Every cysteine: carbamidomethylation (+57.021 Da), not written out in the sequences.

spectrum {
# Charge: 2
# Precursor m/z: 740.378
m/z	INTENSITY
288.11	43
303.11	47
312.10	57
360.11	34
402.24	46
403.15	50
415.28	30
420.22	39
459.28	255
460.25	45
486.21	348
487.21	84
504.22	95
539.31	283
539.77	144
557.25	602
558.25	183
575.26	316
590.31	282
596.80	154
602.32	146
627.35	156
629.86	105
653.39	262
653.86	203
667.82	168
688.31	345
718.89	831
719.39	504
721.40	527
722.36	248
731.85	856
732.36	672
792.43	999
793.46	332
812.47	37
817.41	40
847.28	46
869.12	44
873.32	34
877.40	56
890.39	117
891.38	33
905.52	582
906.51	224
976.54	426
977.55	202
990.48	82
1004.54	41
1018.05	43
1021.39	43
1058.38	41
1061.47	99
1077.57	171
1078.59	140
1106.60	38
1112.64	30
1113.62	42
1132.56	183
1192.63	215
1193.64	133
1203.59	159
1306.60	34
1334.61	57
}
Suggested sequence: (carb)-MIDTALAMMGVKR
How sure: 0.85
Other possibilities: none of these (0.15)
Modifications: carbamylation on the N-terminus
Elemental formula: C61H110N18O18S3
Intensity explained: 73%
Bonds covered: 10 of 12
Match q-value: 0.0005
Protein: Type I glyceraldehyde-3-phosphate dehydrogenase (BAE27_14765, A0A1E7YJ75)
Peak annotations:
- 288.11: b2
- 303.11: y2
- 402.24: y3
- 403.15: b3
- 459.28: y4
- 460.25: y4 iso1
- 486.21: b4-H2O
- 487.21: b4-H2O iso1
- 504.22: b4
- 539.31: y10++
- 557.25: b5-H2O
- 558.25: b5-H2O iso1
- 575.26: b5
- 590.31: y5
- 596.80: y11++
- 653.39: y12++ or b12++
- 688.31: b6
- 721.40: y6
- 722.36: y6 iso1
- 731.85: precursor-H2O++
- 732.36: precursor-NH3++
- 792.43: y7
- 793.46: y7 iso1
- 890.39: b8
- 891.38: b8 iso1
- 905.52: y8
- 906.51: y8 iso1
- 976.54: y9
- 977.55: y9 iso1
- 1021.39: b9
- 1077.57: y10
- 1078.59: y10 iso1
- 1192.63: y11
- 1193.64: y11 iso1

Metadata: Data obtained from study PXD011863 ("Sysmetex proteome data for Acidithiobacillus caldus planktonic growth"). The sample analysed here came from Acidithiobacillus caldus. Part of a biomining project studying planktonic and mineral-attached (biofilm) cells of acidophilic bacteria during chalcopyrite bioleaching, alone or in combinations and inoculation orders. This dataset holds proteomes of planktonic Acidithiobacillus caldus cells. The sample: material: planktonic cells. The enzyme used for digestion was trypsin. Acquisition was done on LTQ Orbitrap Elite. Low-resolution MS/MS; allow 0.5 m/z on fragment masses.